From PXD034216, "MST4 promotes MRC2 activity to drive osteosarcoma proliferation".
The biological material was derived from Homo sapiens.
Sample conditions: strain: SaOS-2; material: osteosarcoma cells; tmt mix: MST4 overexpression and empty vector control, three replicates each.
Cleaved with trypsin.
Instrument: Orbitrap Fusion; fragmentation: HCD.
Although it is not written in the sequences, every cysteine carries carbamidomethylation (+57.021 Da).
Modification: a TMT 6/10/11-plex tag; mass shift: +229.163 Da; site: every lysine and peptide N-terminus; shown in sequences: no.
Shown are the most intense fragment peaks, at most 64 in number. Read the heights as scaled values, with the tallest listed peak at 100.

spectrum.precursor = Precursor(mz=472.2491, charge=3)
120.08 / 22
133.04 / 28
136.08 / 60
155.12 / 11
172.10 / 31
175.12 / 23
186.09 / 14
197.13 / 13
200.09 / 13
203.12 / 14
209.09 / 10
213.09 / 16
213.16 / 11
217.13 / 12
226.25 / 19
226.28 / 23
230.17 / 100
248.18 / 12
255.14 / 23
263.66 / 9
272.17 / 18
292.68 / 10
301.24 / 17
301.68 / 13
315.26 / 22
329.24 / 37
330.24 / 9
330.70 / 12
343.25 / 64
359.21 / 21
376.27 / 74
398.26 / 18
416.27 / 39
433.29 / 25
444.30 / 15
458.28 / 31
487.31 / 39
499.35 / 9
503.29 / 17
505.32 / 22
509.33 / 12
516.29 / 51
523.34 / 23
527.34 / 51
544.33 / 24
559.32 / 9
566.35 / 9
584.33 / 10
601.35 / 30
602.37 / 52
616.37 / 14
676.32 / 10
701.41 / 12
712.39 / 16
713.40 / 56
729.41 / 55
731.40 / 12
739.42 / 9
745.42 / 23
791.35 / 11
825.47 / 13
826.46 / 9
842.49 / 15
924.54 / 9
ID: LPSPDCPFPR (almost certain)
PTMs: only the fixed ones
Molecular formula: C61[13C]4H100N15[15N]O17S
Calculated mass: 1413.7278 Da
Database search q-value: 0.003
Protein: CCN family member 2 (CCN2, P29279)
Observed mass: 1413.725 Da
Residues the ladder does not order: P2-S3, P7-F8
Annotation: 230.17: tag ion, 343.25: b1, 516.29: y4, 527.34: b3, 133.04: imm. C(cam), 255.14: y2-17, 175.12: y1, 120.08: imm. F, 315.26: a1, 272.17: y2, 791.35: y6, 676.32: y5, 499.35: a3, 739.42: b5